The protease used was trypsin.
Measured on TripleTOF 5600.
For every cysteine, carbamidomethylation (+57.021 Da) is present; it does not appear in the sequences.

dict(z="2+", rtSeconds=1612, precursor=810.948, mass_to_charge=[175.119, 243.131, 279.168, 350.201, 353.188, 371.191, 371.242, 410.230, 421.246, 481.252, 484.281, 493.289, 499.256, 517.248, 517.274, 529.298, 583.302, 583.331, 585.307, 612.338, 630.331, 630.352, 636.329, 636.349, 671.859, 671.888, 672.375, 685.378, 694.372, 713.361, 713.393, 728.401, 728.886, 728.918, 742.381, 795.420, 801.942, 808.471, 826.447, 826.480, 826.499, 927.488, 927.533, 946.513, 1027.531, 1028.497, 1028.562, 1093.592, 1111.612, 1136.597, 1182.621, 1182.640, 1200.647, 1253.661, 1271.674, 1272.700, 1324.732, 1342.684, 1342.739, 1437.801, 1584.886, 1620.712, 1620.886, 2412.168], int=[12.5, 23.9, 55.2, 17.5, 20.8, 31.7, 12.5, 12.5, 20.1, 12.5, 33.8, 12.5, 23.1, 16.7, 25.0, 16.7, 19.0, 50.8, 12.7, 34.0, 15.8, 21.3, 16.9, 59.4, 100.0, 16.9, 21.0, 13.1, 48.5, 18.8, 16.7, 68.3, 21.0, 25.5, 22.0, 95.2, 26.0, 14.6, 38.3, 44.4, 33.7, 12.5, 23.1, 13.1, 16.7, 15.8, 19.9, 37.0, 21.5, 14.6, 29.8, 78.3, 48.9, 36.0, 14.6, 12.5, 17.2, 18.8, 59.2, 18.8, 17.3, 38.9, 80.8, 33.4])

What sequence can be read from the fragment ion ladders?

Precursor neutral mass is 1619.881 Da (m/z 810.948, charge state 2+).

y-ion ladder, read starting at the C-terminus, from H2O plus a proton (19.018):
y2 279.168: +260.150 = a gap (could be F + L/I, in either order)
y3 350.201: +71.033 = A
y4 421.246: +71.045 = A
y? 694.372: +273.126 = a gap (could be C(+57.02) + L/I, or S + W, in either order)
y? 795.420: +101.048 = T
Gap from the last y ion to MH+: 825.47 = unidentified residues

b series, N-terminal residue first, counted from a proton (1.007):
b2 243.131: +242.124 = a gap (could be E + L/I, or K + N, in either order)
b3 371.191: +128.060 = Q
b4 484.281: +113.090 = L/I
b5 612.338: +128.057 = Q
b6 713.393: +101.055 = T
b7 826.480: +113.087 = L/I
b8 927.533: +101.053 = T
b9 1028.562: +101.029 = T
b11 1200.647: +172.085 = a gap (could be A + T, in either order)
b12 1271.674: +71.027 = A
What remains between the final b ion and the whole peptide (MH+, less water)? 331.20 = unidentified residues

Result: [242.124 Da]QLQTLTT[172.085 Da]AA[260.150 Da], incomplete where a mass is shown. Read L as L or I.

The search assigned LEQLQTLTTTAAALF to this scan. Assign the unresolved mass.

LE accounts for the 242.124 gap (calc. 242.127).
TA accounts for the 172.085 gap (calc. 172.085).
LF accounts for the 260.150 gap (calc. 260.152).
Whole peptide: calculated 1619.877 Da, measured 1619.881.

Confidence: 99%
Peaks accounted for:
y2 279.168
y3 350.201
y4 421.246
y7 694.372
y8 795.420
b2 243.131
b3 371.191
b4 484.281
b5 612.338
b6 713.393
b7 826.480
b8 927.533
b9 1028.562
b11 1200.647
b12 1271.674
b13 1342.739
b3-18 353.188
b7-18 808.471
b10-18 1111.612
b11-18 1182.640
b12-18 1253.661
b13-18 1324.732
b14-18 1437.801
a6 685.378
prec-18(2+) 801.942
prec 1620.886
int EQLQ 499.256